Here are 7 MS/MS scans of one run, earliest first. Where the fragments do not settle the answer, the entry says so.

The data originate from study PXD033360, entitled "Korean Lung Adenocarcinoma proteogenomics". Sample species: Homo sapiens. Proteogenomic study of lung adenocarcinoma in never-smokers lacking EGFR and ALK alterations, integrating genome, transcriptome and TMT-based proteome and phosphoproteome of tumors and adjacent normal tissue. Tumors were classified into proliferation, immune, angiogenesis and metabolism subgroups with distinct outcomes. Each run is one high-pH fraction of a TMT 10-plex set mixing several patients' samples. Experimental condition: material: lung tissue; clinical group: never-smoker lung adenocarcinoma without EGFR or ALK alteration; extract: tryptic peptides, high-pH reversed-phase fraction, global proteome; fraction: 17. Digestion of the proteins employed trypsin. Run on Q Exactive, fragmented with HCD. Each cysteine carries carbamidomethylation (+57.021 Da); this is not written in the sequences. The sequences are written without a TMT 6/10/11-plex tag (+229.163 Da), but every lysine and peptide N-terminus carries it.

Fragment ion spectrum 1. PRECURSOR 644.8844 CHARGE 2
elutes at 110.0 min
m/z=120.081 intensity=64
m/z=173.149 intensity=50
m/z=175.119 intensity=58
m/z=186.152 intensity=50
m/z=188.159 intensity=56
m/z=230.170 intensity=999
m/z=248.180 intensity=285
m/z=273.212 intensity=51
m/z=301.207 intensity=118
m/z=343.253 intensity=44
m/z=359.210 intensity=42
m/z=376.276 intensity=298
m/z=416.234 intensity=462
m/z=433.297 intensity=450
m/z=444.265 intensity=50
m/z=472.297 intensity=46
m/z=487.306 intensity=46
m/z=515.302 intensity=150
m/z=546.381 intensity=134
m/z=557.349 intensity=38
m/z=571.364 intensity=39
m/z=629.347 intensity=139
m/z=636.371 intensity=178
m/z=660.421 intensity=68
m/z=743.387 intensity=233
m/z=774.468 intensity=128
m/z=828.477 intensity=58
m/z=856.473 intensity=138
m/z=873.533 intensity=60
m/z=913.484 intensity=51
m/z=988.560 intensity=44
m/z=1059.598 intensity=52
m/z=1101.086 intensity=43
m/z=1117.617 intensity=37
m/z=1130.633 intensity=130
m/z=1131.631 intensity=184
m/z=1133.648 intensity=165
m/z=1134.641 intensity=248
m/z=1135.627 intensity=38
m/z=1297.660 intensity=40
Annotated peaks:
376.276: y1
433.297: y2
546.381: y3
660.421: y4
774.468: y5
873.533: y6
988.560: y7
301.207: b1
416.234: b2
515.302: b3
629.347: b4
743.387: b5
856.473: b6
913.484: b7
273.212: a1
487.306: a3
828.477: a6
636.371: p-NH3(2+)
230.170: whole tag
Likeliest peptide: ADVNNIGK
Probability correct: 99%

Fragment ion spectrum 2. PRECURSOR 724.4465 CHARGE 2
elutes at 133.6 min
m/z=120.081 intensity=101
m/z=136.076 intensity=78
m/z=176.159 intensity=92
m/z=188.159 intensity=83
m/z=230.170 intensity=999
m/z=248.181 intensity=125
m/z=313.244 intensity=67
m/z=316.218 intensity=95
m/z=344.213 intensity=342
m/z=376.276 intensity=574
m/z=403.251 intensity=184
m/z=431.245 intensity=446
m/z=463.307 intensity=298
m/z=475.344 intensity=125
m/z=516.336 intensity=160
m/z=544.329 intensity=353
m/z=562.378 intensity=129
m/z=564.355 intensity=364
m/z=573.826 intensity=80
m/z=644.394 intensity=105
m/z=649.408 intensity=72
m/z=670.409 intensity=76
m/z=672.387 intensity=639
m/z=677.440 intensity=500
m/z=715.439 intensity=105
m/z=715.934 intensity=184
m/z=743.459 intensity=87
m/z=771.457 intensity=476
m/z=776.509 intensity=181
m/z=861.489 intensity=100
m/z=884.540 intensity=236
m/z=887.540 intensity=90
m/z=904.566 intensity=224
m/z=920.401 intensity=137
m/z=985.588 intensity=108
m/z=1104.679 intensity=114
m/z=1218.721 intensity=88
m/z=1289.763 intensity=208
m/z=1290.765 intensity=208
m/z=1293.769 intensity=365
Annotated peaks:
376.276: y1
463.307: y2
564.355: y3
677.440: y4
776.509: y5
904.566: y6
1104.679: y8
344.213: b1
431.245: b2
544.329: b3
672.387: b4
771.457: b5
884.540: b6
985.588: b7
887.540: y6-NH3
316.218: a1
403.251: a2
516.336: a3
644.394: a4
743.459: a5
715.439: p-H2O(2+)
715.934: p-NH3(2+)
230.170: whole tag
Likeliest peptide: NSIQVLTSK
Probability correct: 99%

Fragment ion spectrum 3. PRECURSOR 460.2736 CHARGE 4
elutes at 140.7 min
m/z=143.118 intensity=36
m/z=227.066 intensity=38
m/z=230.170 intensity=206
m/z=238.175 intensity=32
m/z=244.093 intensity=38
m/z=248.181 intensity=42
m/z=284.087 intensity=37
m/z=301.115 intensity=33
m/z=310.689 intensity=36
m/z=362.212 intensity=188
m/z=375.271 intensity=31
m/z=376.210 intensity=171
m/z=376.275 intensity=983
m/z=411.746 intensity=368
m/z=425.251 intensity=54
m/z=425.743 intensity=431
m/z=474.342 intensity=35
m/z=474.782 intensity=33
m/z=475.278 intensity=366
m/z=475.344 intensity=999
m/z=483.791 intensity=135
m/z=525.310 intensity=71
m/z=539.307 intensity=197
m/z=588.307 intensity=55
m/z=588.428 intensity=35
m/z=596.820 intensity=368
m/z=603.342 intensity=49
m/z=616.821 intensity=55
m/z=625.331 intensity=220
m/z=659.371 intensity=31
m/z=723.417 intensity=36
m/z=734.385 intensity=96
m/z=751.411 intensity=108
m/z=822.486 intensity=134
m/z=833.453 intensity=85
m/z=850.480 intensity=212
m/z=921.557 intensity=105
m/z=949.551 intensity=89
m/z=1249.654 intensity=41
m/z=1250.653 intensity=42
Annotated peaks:
376.275: y1
475.344: y2
238.175: y2(2+)
588.428: y3
310.689: b3(2+)
751.411: b4
376.210: b4(2+)
850.480: b5
425.743: b5(2+)
949.551: b6
475.278: b6(2+)
539.307: b7(2+)
596.820: b8(2+)
1249.654: b9
625.331: b9(2+)
603.342: b3-NH3
734.385: b4-NH3
833.453: b5-NH3
588.307: b8-NH3(2+)
616.821: b9-NH3(2+)
723.417: a4
822.486: a5
921.557: a6
244.093: int. QD
301.115: int. QDG
230.170: whole tag
1250.653: b9+i
Likeliest peptide: RFSMVVQDGIVK at M+1
Probability correct: 99%

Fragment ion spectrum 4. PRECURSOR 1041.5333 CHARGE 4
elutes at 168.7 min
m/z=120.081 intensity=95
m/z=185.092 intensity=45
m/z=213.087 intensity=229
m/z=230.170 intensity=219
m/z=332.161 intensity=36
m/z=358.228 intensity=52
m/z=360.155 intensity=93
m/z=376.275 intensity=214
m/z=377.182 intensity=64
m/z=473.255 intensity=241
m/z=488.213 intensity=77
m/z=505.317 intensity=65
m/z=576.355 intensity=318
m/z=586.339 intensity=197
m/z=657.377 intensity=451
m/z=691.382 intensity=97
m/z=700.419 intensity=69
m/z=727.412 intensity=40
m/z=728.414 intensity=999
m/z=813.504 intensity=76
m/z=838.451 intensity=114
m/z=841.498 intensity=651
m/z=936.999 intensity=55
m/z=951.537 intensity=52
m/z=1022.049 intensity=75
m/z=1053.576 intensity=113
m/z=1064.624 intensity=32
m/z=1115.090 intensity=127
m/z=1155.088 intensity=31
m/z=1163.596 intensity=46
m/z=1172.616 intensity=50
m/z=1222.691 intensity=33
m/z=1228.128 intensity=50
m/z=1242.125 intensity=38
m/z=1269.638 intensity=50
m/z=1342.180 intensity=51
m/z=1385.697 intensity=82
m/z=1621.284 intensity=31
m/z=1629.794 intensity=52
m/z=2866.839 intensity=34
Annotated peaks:
376.275: y1
505.317: y2
576.355: y3
691.382: y4
838.451: y5
951.537: y6
1064.624: y7
1222.691: y9
936.999: y14(2+)
1022.049: y16(2+)
1115.090: y17(2+)
358.228: b1
473.255: b2
586.339: b3
657.377: b4
728.414: b5
841.498: b6
1053.576: b8
1163.596: y18-NH3(2+)
1228.128: y19-NH3(2+)
700.419: a5
813.504: a6
185.092: int. PD-CO
213.087: int. PD
360.155: int. PDF
488.213: int. PDFQ
120.081: immonium F
230.170: whole tag
Likeliest peptide: QDLAAIPDFQSGAM(ox)ENWGLTTYRESALLFDAEK at M+1
Probability correct: 65%
Alternatives: QDLAAIPDFQSGAM(ox)EN(deam)WGLTTYRESALLFDAEK (confidence 20%); something else (confidence 15%)

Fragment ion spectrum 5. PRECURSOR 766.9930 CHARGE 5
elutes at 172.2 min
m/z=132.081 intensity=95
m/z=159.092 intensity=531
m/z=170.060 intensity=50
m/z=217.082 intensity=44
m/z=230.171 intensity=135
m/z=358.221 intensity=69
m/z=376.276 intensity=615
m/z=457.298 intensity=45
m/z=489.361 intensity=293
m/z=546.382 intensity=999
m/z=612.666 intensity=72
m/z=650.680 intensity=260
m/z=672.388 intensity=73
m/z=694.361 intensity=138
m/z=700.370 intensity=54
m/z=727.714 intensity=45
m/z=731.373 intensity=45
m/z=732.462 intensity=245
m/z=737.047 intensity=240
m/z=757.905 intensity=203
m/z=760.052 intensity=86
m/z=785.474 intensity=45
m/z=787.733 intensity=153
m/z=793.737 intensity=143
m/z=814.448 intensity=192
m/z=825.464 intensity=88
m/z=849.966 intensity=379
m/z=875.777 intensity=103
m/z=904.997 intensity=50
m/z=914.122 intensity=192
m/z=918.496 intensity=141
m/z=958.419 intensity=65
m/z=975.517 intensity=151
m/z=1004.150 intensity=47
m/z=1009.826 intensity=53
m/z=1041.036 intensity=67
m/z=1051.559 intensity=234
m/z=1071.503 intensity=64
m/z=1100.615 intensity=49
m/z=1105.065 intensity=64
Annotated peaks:
376.276: y1
489.361: y2
546.382: y3
732.462: y4
457.298: b2
672.388: b4
785.474: b5
1100.615: b8
757.905: b11(2+)
814.448: b12(2+)
849.966: b13(2+)
918.496: b14(2+)
612.666: b14(3+)
975.517: b15(2+)
650.680: b15(3+)
1041.036: b16(2+)
694.361: b16(3+)
1105.065: b17(2+)
737.047: b17(3+)
875.777: b21(3+)
914.122: b22(3+)
1009.826: b25(3+)
358.221: y4-NH3(2+)
217.082: int. TD
159.092: immonium W
230.171: whole tag
Likeliest peptide: NLSQILSDREEIAHNMQSTLDDATDAWGIK at M+1
Probability correct: 98%

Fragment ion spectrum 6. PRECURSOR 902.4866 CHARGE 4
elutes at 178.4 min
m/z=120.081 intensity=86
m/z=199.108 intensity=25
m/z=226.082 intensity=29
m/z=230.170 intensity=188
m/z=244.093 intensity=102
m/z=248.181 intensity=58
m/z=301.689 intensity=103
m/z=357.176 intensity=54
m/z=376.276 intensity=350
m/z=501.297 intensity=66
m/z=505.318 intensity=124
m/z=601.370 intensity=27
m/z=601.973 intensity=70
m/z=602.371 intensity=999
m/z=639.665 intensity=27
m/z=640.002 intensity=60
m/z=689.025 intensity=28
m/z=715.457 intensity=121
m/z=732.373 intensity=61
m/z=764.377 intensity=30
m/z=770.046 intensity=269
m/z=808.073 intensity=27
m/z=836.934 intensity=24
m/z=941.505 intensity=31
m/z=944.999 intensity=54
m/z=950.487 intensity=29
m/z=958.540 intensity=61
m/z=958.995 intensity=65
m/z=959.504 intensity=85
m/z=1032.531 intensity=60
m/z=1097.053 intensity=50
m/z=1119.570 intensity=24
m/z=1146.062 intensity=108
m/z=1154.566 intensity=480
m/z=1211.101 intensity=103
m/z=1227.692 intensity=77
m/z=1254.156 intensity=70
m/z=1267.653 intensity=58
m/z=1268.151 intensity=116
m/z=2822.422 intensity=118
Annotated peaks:
376.276: y1
505.318: y2
602.371: y3
301.689: y3(2+)
715.457: y4
958.540: y6
501.297: b2
1227.692: b9
836.934: b12(2+)
601.973: b13(3+)
958.995: b14(2+)
639.665: b14(3+)
1032.531: b15(2+)
1097.053: b16(2+)
1154.566: b17(2+)
770.046: b17(3+)
1211.101: b18(2+)
1267.653: b19(2+)
941.505: y6-NH3
950.487: b14-NH3(2+)
1146.062: b17-NH3(2+)
226.082: int. NE-H2O
244.093: int. NE
357.176: int. LNE
120.081: immonium F
230.170: whole tag
640.002: b14(3+)+i
959.504: b14(2+)+i
1268.151: b19(2+)+i
Likeliest peptide: RDILNTVADRCEMLFEDLLLNEIPEK at M+2
Probability correct: 99%

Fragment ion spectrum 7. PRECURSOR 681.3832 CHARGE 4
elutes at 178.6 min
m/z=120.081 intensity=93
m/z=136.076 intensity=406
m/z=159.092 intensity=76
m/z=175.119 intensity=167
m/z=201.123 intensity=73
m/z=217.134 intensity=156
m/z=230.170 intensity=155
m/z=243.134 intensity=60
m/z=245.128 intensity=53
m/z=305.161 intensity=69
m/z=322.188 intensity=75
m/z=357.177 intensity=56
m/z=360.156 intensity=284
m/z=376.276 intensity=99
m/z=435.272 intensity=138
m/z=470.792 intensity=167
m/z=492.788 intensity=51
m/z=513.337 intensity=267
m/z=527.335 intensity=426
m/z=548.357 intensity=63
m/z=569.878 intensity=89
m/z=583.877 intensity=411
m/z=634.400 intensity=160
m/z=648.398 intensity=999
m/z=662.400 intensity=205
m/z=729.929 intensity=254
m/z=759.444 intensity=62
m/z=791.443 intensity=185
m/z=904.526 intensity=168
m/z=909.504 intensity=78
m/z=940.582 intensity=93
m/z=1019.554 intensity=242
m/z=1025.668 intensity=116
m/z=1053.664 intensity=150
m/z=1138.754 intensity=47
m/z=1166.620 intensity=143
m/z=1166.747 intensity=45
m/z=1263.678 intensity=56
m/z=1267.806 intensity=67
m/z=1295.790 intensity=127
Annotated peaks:
175.119: y1
322.188: y2
435.272: y3
548.357: y4
662.400: y5
791.443: y6
904.526: y7
1019.554: y8
1166.620: y9
1263.678: y10
940.582: b7
470.792: b7(2+)
1053.664: b8
527.335: b8(2+)
1166.747: b9
583.877: b9(2+)
1295.790: b10
648.398: b10(2+)
729.929: b11(2+)
909.504: b14(2+)
305.161: y2-NH3
1025.668: a8
1138.754: a9
217.134: int. PF-CO
243.134: int. IE
245.128: int. PF
357.177: int. LEN
360.156: int. PFD
120.081: immonium F
136.076: immonium Y
230.170: whole tag
Likeliest peptide: VRVPTTGIIEYPFDLENIIFR at M+1
Probability correct: 99%